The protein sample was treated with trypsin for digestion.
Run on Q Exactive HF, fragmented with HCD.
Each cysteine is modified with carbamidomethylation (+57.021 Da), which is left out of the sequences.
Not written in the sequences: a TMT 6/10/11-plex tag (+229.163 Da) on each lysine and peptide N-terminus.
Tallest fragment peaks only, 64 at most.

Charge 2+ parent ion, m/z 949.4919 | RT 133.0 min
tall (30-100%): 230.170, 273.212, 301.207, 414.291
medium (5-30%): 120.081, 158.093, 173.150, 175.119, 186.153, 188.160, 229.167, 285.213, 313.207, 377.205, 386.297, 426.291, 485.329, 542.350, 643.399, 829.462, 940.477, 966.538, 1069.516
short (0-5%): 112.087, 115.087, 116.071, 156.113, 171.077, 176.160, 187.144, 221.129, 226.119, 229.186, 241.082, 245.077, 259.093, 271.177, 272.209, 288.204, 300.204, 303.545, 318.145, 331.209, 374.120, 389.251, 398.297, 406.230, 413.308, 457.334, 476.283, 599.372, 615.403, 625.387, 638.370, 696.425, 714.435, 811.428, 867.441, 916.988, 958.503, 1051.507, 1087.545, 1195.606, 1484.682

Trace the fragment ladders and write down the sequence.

For precursor m/z 949.4919 and charge 2+: neutral mass 1896.969 Da.

Series: y; read from: C-terminus; start: water plus a proton (19.018):
y1 175.119: +156.101 = R
y2 288.204: +113.085 = L/I
y3 389.251: +101.047 = T
y4 476.283: +87.032 = S
y(n) 811.428: +335.145 = an unread stretch
y(n) 940.477: +129.049 = E
y(n) 1069.516: +129.039 = E
y(n) 1484.682: +415.166 = an unread stretch
Whole peptide (MH+) minus the last y ion: 413.29 = possibly A + L/I, after taking off the terminal +229.16 (order not shown)

b ions: N-terminus first, starting mass one proton (1.007):
b1 301.207: +300.200 = A with the terminal +229.16
b2 414.291: +113.084 = L/I
b3 485.329: +71.038 = A
b4 542.350: +57.021 = G
b5 643.399: +101.049 = T
b6 714.435: +71.036 = A
b7 829.462: +115.027 = D
b8 958.503: +129.041 = E
b9 1087.545: +129.042 = E

These singly charged ions give only part of the sequence: ALAGTADEE[335.145]STLR. L stands for leucine or isoleucine, which have the same mass.

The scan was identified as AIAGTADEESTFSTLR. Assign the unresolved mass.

335.145: STF, 335.148 by calculation
The whole peptide comes to 1896.963 Da, against 1896.969 measured.

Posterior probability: 99%
Annotated peaks: 230.170 -> tag ion; 301.207 -> b1; 273.212 -> a1; 414.291 -> b2; 175.119 -> y1; 386.297 -> a2; 485.329 -> b3; 829.462 -> b7; 120.081 -> Imm-F; 1069.516 -> y9; 542.350 -> b4; 643.399 -> b5; 158.093 -> y1-NH3; 940.477 -> y8; 811.428 -> y7; 245.077 -> internal-DE; 271.177 -> y2-NH3; 476.283 -> y4; 714.435 -> b6; 958.503 -> b8; 615.403 -> a5; 288.204 -> y2; 457.334 -> a3; 1484.682 -> y14; 1087.545 -> b9; 259.093 -> internal-EE; 389.251 -> y3; 241.082 -> internal-EE-H2O; 696.425 -> b6-H2O; 112.087 -> Imm-R-NH3; 1051.507 -> y9-H2O; 625.387 -> b5-H2O; 374.120 -> internal-DEE